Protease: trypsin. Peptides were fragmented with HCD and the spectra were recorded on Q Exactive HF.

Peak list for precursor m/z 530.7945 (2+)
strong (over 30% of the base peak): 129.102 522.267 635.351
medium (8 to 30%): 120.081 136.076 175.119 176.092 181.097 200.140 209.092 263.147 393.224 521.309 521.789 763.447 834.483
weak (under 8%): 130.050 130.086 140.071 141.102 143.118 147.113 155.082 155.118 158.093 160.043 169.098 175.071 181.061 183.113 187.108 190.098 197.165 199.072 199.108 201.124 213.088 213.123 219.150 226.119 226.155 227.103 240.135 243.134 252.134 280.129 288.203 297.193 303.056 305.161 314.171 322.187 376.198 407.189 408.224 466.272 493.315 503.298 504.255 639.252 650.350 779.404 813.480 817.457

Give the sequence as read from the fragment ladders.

For precursor m/z 530.7945 and charge 2+: neutral mass 1059.574 Da.

With water plus a proton (19.018) as the starting point, the y ladder from the C-terminus reads:
y1 175.119: +156.101 = R
y2 322.187: +147.068 = F
y3 393.224: +71.037 = A
y4 522.267: +129.043 = E
y5 635.351: +113.084 = L/I
y6 763.447: +128.096 = K
y7 834.483: +71.036 = A
Final y -> MH+: 226.10 = a mass that would fit E + P

Partial sequence: <gap 226.10>AKLEAFR. L stands for leucine or isoleucine, which have the same mass.

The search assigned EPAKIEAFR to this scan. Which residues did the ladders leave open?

226.10 Da is EP, whose residues add up to 226.095.
The whole peptide comes to 1059.571 Da, against 1059.574 measured.

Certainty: very high, 99%
Peak identities: 120.081: immonium F; 141.102: int PA-28; 158.093: y_1-17; 169.098: int PA; 175.119: y_1; 199.108: a_2; 200.140: int AK; 209.092: b_2-18; 227.103: b_2; 243.134: int IE; 280.129: b_3-18; 297.193: int PAK; 305.161: y_2-17; 314.171: int IEA; 322.187: y_2; 376.198: y_3-17; 393.224: y_3; 408.224: b_4-18; 466.272: y_8^2; 504.255: y_4-18; 521.309: b_5-18; 521.789: precursor-18^2; 522.267: y_4; 635.351: y_5; 650.350: b_6-18; 763.447: y_6; 817.457: y_7-17; 834.483: y_7